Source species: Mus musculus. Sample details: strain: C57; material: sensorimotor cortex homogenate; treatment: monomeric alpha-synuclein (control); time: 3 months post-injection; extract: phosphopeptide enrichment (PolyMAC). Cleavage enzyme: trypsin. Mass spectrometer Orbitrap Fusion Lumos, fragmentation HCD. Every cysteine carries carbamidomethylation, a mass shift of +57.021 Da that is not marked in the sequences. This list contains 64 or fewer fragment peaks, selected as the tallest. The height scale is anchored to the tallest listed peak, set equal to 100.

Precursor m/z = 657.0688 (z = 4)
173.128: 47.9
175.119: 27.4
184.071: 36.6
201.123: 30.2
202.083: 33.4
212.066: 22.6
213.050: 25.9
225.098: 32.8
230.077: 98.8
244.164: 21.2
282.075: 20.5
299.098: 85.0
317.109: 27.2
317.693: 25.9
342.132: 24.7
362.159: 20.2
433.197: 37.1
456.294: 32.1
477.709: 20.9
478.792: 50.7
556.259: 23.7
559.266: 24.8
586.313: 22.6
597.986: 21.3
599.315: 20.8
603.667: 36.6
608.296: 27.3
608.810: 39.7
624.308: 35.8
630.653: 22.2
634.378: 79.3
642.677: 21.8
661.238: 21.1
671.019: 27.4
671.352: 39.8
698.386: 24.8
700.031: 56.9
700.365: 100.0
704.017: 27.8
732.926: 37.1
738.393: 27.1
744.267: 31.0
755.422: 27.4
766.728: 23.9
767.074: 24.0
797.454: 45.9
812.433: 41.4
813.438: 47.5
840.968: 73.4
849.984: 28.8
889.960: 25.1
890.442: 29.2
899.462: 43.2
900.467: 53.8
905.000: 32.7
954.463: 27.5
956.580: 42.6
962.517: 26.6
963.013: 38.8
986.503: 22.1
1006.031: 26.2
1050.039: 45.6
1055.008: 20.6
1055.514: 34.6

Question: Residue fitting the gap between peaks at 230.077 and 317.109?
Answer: The spacing comes out at 87.032. That corresponds to serine (S), residue mass 87.032.

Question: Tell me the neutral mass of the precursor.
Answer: 2624.246 Da, obtained as 4 × (m/z − 1.00728).

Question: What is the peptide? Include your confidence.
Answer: NDSLSSDQSESVRPS[Phospho]PPKPHRPK
Estimated confidence: fairly confident
Other candidates: NDSLSSDQSES[Phospho]VRPSPPKPHRPK (doubtful)

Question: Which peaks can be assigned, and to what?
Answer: {"a2": 202.083, "b2-18": 212.066, "b2-17": 213.050, "b2": 230.077, "y2": 244.164, "b3-18": 299.098, "b3": 317.109, "y5^2+": 317.693, "y8^2+": 478.792, "y5": 634.378, "y13-98^2+": 732.926, "y12^2+": 738.393, "y14-98^2+": 797.454, "y15-98^2+": 840.968, "y15^2+": 889.960, "y16-98^2+": 905.000, "y8": 956.580, "y17-98^2+": 962.517, "y17-98^2+ iso1": 963.013, "y18-98^2+": 1006.031, "y18^2+": 1055.008, "y18^2+ iso1": 1055.514}

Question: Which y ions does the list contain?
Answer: y2, y5, y8, y12, y15 and y18.

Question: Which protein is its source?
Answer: Isoform 7 of Regulating synaptic membrane exocytosis protein 1 (Rims1, Q99NE5-7), residues 512 to 534 (not unique: other genes encoding it, 1).

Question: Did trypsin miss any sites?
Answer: No.

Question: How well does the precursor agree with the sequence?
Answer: Expected m/z 657.0659; deviation +4.4 ppm.